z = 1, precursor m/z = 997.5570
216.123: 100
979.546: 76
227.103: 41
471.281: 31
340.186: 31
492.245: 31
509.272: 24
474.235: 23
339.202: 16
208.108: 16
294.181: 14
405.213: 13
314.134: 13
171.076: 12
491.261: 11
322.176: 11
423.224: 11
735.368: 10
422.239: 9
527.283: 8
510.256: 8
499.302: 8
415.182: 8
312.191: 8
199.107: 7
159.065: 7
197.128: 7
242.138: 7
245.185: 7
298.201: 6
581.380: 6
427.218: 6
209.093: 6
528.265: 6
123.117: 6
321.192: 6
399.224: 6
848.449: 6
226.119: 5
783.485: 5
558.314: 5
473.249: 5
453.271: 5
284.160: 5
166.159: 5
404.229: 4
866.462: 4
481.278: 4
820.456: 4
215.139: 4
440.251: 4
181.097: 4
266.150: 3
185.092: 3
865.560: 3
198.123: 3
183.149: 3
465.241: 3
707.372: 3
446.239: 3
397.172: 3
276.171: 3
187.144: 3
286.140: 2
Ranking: {"QPITSPEIL": 0.99}
Mods: none | Monoisotopic mass: 996.5492 Da | Mass error: +0.6 ppm | Backbone bonds with an ion: 6 of 8 | Protein: Fermitin family homolog 2 (FERMT2, Q96AC1) | Protein positions: 225-233 | Species: Homo sapiens | Order not shown by the fragments: Q1-P2, P6-E7
Matched peaks:
216.123: 100 "unassigned"
979.546: 76 "parent-H2O"
227.103: 41 "unassigned"
471.281: 31 "y4"
340.186: 31 "int PEI"
492.245: 31 "unassigned"
509.272: 24 "b5-H2O"
474.235: 23 "unassigned"
339.202: 16 "b3"
208.108: 16 "unassigned"
294.181: 14 "int PIT-H2O"
405.213: 13 "unassigned"
314.134: 13 "int SPE"
171.076: 12 "unassigned"
491.261: 11 "unassigned"
322.176: 11 "int PEI-H2O"
423.224: 11 "b4-NH3"
735.368: 10 "b7-H2O"
422.239: 9 "b4-H2O"
527.283: 8 "b5"
510.256: 8 "b5-NH3"
499.302: 8 "unassigned"
415.182: 8 "int TSPE"
312.191: 8 "int PIT"
199.107: 7 "unassigned"
159.065: 7 "unassigned"
197.128: 7 "unassigned"
242.138: 7 "unassigned"
245.185: 7 "y2"
298.201: 6 "unassigned"
581.380: 6 "unassigned"
427.218: 6 "int SPEI"
209.093: 6 "unassigned"
528.265: 6 "unassigned"
123.117: 6 "unassigned"
321.192: 6 "unassigned"
399.224: 6 "int PITS"
848.449: 6 "b8-H2O"
226.119: 5 "b2"
783.485: 5 "unassigned"
558.314: 5 "y5"
473.249: 5 "unassigned"
453.271: 5 "y4-H2O"
284.160: 5 "unassigned"
166.159: 5 "unassigned"
404.229: 4 "unassigned"
866.462: 4 "b8"
481.278: 4 "unassigned"
820.456: 4 "unassigned"
215.139: 4 "unassigned"
440.251: 4 "b4"
181.097: 4 "unassigned"
266.150: 3 "unassigned"
185.092: 3 "unassigned"
865.560: 3 "unassigned"
198.123: 3 "a2"
183.149: 3 "unassigned"
465.241: 3 "unassigned"
707.372: 3 "unassigned"
446.239: 3 "unassigned"
397.172: 3 "unassigned"
276.171: 3 "unassigned"
187.144: 3 "unassigned"
286.140: 2 "int TSP"

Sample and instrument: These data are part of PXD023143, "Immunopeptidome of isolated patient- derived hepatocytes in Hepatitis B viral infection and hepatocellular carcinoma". Species of origin: Homo sapiens. Sample details: extract: HLA-I bound peptides (immunoprecipitation). Enzyme field: none; sample not digested. Instrument: Orbitrap Fusion Lumos (fragmentation by HCD).